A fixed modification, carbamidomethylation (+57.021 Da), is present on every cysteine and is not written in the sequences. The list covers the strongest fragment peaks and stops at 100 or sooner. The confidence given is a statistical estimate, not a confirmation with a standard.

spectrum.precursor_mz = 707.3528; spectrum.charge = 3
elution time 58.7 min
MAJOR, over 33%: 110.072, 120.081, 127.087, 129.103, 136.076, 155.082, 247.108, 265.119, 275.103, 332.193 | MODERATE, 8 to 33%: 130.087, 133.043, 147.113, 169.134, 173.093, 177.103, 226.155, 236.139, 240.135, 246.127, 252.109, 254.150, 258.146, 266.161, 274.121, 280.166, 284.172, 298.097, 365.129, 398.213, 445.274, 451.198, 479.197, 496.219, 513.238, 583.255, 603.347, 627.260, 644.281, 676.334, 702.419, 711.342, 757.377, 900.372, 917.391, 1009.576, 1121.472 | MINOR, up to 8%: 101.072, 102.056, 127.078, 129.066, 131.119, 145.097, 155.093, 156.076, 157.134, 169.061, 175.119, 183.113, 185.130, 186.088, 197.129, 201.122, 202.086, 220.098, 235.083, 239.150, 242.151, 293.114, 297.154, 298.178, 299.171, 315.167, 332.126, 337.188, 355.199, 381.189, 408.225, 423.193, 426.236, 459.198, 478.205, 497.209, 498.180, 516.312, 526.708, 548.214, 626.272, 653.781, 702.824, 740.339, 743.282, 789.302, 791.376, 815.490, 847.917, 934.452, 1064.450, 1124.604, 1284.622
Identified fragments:
101.072,imm. Q
110.072,imm. H
127.087,a2
129.103,y1-H2O
130.087,y1-NH3
133.043,imm. C(cam)
147.113,y1
155.082,b2
226.155,a3
236.139,b3-H2O
242.151,internal-AIG
254.150,b3
258.146,y2-NH3
280.166,internal-PVT-H2O
298.178,internal-PVT
299.171,internal-IGQ
315.167,y3-NH3
332.193,y3
337.188,b4-H2O
355.199,b4
408.225,b5-H2O
426.236,b5
445.274,y4
516.312,y5
603.347,y6
644.281,b12-H2O²⁺
702.419,y7
711.342,y13²⁺
791.376,y14²⁺
815.490,y8
847.917,y15²⁺
1009.576,y10
1124.604,y11
1284.622,y12
Best match: GPVTALCHCN[Deamidated]GHLVSAIGQK (0.99)
Chemical formula: C89H146N28O28S2; Mass error: +3.0 ppm; Cleavages seen: 16 of 19; From protein: Cleavage and polyadenylation specificity factor subunit 1 (CPSF1, Q10570); Protein positions: 1170-1189; Measured neutral mass: 2119.037 Da; Stretches of unproven order: G1-P2, G11-H12, G18-Q19

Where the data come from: The sample derives from Homo sapiens. Sample details: strain: primary human umbilical vein endothelial cells (HUVEC); material: cells; extract: nuclear protein fraction; treatment: untreated control; method: Q Exactive, data-dependent label-free. Proteolysis was carried out with trypsin. The technique used to fragment the peptides was HCD.